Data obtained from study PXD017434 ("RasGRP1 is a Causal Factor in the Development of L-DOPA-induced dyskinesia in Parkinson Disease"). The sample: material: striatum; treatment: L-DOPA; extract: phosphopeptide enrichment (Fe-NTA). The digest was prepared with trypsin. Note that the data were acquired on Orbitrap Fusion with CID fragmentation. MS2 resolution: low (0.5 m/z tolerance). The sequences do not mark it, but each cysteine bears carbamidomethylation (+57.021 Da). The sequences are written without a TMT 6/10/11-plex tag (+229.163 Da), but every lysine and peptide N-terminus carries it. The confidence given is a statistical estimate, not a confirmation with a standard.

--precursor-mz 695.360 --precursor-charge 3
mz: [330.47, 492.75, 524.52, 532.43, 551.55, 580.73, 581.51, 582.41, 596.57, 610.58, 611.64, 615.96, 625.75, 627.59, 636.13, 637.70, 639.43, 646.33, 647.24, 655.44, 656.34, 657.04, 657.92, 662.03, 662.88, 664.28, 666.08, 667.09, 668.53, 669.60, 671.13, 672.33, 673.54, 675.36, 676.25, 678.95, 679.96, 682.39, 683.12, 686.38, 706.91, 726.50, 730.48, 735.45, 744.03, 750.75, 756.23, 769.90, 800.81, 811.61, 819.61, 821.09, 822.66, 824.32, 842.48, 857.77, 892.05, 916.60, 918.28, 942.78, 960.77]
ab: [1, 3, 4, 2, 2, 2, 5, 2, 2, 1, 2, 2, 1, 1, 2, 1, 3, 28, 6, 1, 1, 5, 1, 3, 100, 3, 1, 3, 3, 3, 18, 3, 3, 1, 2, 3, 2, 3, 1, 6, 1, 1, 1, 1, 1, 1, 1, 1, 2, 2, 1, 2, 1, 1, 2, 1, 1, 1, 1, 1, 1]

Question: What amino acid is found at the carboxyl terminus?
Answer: Arginine, symbol R.

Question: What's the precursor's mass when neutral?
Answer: Applying (m/z − 1.00728) × 3 yields 2083.058 Da.

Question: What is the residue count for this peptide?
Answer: Peptide length = 13 residues.

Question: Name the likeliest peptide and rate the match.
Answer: VAILT[Phospho]DDEEEQKR
Reliability: 95%
Alternatives: nothing close

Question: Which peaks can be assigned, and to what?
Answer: 524.52: y6^2, 662.88: precursor-98^3

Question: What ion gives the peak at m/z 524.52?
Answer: The peak at m/z 524.52 comes from y6^2, that is, the last 6 residues (EEEQKR), charge 2+.

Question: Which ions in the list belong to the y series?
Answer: y6.

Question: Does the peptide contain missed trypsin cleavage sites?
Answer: 1 altogether: after K12.